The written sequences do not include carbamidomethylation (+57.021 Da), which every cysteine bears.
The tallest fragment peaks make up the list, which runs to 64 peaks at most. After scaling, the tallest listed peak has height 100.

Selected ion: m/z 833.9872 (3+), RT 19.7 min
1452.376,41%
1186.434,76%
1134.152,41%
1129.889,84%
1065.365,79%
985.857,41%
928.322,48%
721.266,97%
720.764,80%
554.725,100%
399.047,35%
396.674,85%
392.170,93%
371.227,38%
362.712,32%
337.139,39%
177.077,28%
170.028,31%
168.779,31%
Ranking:
- KLECNGENDCGDNSDERDCGR (90%)
Modifications: only the fixed ones
Precursor mass error: -1.9 ppm
Explained intensity: 71%
From protein: Complement component C6 (C6, P13671)
Protein positions: 155-175
Organism: Homo sapiens
Order not shown by the fragments: C4-N5, G6-D9, C10-D12, N13-D15, E16-D18, C19-R21
Fragment assignments: 392.170 [y3]; 396.674 [y6²⁺]; 554.725 [y9²⁺]; 720.764 [y12²⁺]; 928.322 [y16²⁺]; 1065.365 [y18²⁺]; 1129.889 [y19²⁺]; 1186.434 [y20²⁺]; 371.227 [b3]; 721.266 [y12²⁺ M+1]

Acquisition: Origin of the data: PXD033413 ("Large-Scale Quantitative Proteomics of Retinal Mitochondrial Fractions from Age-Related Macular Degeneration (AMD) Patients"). This one is from Homo sapiens. Recorded for this sample: material: retinal pigment epithelium, organelle-enriched fraction; clinical group: early AMD (Minnesota Grading System stage 2). Digestion was done with trypsin. The spectra were recorded on Orbitrap Fusion Lumos.